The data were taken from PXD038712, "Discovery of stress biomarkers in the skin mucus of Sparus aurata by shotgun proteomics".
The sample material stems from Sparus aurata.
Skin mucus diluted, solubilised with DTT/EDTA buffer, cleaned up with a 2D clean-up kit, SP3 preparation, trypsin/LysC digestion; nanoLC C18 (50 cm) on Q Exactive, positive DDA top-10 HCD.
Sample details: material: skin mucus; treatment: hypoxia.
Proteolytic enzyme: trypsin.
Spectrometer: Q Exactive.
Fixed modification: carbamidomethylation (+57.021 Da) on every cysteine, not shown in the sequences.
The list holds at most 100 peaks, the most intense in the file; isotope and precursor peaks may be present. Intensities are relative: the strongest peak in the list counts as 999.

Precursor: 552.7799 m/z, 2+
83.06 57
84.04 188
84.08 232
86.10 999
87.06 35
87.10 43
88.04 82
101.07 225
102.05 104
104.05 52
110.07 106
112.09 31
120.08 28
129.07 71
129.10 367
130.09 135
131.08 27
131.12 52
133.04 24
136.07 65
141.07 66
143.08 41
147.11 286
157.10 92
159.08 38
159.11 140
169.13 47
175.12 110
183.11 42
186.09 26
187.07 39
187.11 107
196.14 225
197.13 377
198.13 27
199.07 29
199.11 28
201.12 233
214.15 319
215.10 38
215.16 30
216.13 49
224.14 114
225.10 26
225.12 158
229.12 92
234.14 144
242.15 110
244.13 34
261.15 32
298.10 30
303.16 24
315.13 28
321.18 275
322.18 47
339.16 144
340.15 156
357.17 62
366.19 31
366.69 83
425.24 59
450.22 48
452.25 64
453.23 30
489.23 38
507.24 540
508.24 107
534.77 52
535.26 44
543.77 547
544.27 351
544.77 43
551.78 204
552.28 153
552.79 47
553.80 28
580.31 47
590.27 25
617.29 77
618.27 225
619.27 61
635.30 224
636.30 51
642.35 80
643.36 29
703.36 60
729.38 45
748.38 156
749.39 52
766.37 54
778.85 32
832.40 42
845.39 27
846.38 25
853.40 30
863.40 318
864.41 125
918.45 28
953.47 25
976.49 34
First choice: SVSQDIVDNK
Confidence: likely, 70%
Alternative assignments: QLEEENKSK, unlikely, 15%
Different peptides fit this precursor.
Precursor neutral mass: 1103.545 Da
Peak labels (best match):
m/z 84.04: immonium Q-NH3
m/z 84.08: immonium K-NH3
m/z 86.10: immonium L/I
m/z 87.06: immonium N
m/z 87.10: immonium L/I 13C
m/z 88.04: immonium D
m/z 101.07: immonium Q
m/z 129.10: y1-H2O
m/z 130.09: y1-NH3
m/z 147.11: y1
m/z 159.11: a2
m/z 187.11: b2
m/z 244.13: y2-NH3
m/z 261.15: y2
m/z 357.17: internal-QDI
m/z 543.77: p-H2O++
m/z 544.27: p-H2O++ 13C
m/z 544.77: p-H2O++ 13C2
m/z 703.36: y6
m/z 918.45: y8